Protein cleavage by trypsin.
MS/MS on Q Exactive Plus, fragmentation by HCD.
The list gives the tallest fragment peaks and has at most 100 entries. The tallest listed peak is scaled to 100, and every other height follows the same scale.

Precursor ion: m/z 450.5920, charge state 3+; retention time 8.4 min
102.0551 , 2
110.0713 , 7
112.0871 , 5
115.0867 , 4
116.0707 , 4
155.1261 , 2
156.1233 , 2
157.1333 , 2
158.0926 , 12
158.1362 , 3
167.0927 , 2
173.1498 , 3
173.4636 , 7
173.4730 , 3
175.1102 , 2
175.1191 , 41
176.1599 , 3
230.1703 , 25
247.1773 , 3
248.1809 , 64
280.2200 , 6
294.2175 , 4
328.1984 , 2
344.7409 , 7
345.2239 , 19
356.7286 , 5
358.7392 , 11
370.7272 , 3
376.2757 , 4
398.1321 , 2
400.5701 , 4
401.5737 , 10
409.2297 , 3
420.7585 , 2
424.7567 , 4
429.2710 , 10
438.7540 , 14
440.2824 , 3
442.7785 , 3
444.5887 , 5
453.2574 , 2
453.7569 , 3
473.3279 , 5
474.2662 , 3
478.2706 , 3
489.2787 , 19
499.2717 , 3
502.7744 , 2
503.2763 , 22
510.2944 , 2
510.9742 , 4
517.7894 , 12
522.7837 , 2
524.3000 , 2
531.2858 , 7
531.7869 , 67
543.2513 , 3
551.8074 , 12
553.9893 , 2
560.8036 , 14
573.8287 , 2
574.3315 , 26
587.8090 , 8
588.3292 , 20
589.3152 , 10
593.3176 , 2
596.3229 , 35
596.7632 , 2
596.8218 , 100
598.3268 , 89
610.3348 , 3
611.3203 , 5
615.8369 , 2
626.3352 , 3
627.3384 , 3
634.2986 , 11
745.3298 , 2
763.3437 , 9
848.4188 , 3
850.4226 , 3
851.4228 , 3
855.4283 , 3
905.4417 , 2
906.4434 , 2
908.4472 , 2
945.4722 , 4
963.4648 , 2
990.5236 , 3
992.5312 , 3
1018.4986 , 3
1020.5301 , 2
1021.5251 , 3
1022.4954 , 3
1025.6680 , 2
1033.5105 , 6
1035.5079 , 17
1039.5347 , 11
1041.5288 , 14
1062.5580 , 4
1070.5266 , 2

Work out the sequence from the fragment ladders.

The precursor m/z of 450.5920 at charge 3+ translates to a neutral mass of 1348.754 Da.

Here is the y series, read from the C-terminus and starting from water plus a proton (19.018):
y1 175.1191: +156.1013 = R
y3 345.2239: +170.1048 = possibly A + V, or G + L/I (order not shown)
y4 474.2662: +129.0423 = E
y5 634.2986: +160.0324 = C(+57.02)
y6 763.3437: +129.0451 = E
What is left from the last y ion to MH+: 586.42 = K(+229.16) with the terminal +229.16

What the steps support is [+229.1629]-K[+229.1629]EC[+57.0215]E<gap 170.1048>R; they leave the rest open.

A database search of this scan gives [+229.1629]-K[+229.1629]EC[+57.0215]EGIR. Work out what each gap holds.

GI weighs 170.106, for the gap of 170.1048.
Its calculated mass is 1348.754 Da, and the precursor gives 1348.754.

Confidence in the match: 0.99
Ion assignments: 175.1191 y1; 345.2239 y3; 474.2662 y4; 634.2986 y5; 763.3437 y6; 294.2175 b1(2+); 358.7392 b2(2+); 438.7540 b3(2+); 503.2763 b4(2+); 1062.5580 b5; 531.7869 b5(2+); 588.3292 b6(2+); 158.0926 y1-17; 328.1984 y3-17; 745.3298 y6-18; 522.7837 b5-18(2+); 444.5887 parent-18(3+); 102.0551 Imm-E; 112.0871 Imm-R-17; 230.1703 intact tag